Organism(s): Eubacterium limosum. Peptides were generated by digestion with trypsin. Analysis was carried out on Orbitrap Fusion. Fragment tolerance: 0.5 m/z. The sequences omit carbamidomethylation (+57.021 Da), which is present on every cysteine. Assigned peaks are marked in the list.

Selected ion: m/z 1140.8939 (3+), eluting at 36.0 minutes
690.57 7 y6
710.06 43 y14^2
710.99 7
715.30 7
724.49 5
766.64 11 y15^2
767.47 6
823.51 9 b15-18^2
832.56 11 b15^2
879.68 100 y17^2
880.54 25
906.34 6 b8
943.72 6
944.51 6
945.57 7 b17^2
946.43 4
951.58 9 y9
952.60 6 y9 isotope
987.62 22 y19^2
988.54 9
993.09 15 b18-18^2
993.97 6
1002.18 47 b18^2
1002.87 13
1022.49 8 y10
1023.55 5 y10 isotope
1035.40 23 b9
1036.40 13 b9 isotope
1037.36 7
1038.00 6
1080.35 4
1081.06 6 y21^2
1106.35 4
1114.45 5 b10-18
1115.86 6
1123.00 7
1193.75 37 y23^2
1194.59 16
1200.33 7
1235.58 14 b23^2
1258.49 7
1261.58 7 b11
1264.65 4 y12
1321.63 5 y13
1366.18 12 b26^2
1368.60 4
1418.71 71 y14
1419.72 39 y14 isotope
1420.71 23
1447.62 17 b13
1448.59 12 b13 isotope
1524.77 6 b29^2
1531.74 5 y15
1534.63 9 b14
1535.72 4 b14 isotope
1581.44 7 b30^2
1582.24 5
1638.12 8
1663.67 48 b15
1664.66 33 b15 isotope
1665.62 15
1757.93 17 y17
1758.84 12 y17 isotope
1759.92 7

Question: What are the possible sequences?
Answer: VEDRGEGYEPESVSEPELPGNQAGGFGLFIIK
Assignment confidence: very high

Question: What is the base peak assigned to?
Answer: The peak at m/z 879.68 is y17^2: the last 17 residues (PELPGNQAGGFGLFIIK), charge 2+.